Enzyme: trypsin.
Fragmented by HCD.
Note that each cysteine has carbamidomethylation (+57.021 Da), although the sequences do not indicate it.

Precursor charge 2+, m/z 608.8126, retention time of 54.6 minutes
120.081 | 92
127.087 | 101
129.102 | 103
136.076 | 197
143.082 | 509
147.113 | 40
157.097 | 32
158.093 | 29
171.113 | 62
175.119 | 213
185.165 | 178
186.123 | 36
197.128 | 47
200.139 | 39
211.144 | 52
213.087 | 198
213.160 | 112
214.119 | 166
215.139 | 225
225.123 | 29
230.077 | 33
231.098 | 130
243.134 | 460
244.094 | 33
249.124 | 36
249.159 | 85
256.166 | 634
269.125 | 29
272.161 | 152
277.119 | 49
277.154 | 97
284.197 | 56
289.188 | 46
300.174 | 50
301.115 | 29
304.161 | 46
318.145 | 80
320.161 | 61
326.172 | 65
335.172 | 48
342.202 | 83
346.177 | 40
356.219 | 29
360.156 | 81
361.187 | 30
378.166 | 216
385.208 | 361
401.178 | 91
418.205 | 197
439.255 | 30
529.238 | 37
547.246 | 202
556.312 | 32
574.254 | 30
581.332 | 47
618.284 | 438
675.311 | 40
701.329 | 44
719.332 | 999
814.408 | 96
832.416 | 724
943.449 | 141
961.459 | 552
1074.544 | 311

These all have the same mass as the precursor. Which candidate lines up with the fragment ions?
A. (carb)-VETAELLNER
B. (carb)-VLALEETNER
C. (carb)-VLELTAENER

C
Matched b and y ion counts: 5 for A, 7 for B and 12 for C.

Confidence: 99%
Interpreted peaks: 143.082 (b1), 158.093 (y1-NH3), 175.119 (y1), 197.128 (internal LT-H2O), 215.139 (internal LT), 225.123 (internal LE-H2O), 243.134 (internal LE), 244.094 (internal EN), 256.166 (b2), 304.161 (y2), 356.219 (internal LEL), 385.208 (b3), 401.178 (y3-NH3), 418.205 (y3), 529.238 (y4-H2O), 547.246 (y4), 581.332 (b5-H2O), 618.284 (y5), 719.332 (y6), 814.408 (y7-H2O), 832.416 (y7), 943.449 (y8-H2O), 961.459 (y8), 1074.544 (y9)